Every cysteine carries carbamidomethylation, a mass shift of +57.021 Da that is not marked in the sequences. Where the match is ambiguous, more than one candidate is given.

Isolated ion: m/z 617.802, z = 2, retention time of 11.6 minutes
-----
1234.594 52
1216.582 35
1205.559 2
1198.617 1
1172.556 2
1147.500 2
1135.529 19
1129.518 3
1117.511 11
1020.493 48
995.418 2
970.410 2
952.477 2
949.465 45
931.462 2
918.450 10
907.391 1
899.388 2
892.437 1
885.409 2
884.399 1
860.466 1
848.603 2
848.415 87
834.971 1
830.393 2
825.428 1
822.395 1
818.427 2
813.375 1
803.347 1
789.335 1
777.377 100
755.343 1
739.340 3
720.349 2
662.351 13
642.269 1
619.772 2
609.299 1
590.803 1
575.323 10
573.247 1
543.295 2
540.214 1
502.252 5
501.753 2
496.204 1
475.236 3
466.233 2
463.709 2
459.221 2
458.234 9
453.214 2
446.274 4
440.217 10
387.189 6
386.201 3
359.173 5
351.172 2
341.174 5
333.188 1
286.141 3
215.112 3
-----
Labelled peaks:
b3 286.14
y3 333.19
b4 387.19
b5-H2O 440.22
y4 446.27
y9-H2O++ 466.23
y9++ 475.24
y10-H2O++ 501.75
b6 573.25
y5 575.32
b7-H2O 642.27
y6 662.35
y7 777.38
b8 789.34
y8 848.42
b9-H2O 884.40
y9-H2O 931.46
y9 949.47
y10 1020.49
y11-H2O 1117.51
y11 1135.53
precursor 1234.59
What it could be:
  VDATAN(+0.98)SELASR, probability 99%
Elemental formula: C49H83N15O22
Intensity explained: 76%
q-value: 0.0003
Residues the ladder does not order: A10-R12

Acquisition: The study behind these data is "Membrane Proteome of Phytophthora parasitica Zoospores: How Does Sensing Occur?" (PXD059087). Sample species: Phytophthora nicotianae. Conditions of this sample: material: zoospore flagella membrane fraction; time: zoospore stage; medium: V8 liquid medium, then 2% water agar for 7 days, zoospores released in water; extract: membrane-enriched (Mem-PER), SDS-PAGE gel band in-gel tryptic digest. Peptides were produced with trypsin as the protease. Acquired on timsTOF Pro.